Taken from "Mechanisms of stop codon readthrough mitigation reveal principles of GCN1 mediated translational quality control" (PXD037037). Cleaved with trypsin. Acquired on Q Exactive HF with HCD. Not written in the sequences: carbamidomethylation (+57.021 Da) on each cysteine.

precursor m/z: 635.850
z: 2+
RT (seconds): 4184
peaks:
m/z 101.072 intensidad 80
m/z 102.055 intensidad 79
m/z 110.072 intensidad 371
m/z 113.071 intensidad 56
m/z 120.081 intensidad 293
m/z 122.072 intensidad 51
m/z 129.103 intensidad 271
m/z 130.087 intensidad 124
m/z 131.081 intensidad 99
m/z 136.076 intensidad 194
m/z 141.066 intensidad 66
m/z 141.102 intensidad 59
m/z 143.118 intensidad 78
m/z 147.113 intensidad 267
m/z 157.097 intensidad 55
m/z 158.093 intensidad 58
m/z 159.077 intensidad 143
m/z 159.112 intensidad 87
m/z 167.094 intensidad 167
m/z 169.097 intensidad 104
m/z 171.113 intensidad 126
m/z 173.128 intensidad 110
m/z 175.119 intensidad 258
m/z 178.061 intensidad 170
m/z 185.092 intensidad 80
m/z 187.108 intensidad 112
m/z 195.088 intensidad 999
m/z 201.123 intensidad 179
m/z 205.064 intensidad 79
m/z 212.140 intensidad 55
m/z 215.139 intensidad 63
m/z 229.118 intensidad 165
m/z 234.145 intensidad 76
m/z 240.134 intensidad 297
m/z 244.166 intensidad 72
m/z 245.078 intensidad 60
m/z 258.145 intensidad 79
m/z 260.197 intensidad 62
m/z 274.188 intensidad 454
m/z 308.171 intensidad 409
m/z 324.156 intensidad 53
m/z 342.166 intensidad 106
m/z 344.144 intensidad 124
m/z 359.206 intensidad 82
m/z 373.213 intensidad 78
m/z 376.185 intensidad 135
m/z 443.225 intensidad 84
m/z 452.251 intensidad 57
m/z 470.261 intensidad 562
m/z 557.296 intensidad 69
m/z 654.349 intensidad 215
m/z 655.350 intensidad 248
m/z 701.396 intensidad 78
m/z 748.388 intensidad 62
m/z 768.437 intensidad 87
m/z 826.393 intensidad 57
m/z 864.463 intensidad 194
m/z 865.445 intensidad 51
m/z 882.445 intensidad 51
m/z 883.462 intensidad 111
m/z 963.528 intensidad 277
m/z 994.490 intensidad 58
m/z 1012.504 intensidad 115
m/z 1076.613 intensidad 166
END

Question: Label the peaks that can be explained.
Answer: y1 (175.119), y2 (274.188), y6 (701.396), y7 (864.463), y8 (963.528), y9 (1076.613), b2 (195.088), b3 (308.171), y1-NH3 (158.093), y4-NH3 (443.225), a2 (167.094), Q immonium (101.072), H immonium (110.072), Y immonium (136.076)

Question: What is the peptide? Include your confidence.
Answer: GHIVYLQADVR - 99%
Likely interfering peptide: GTVEDLPSPPEK/2 at m/z 634.82, with y1 (147.113), b2 (159.077), b3 (258.145), y4 (470.261), y5 (557.296), y6 (654.349)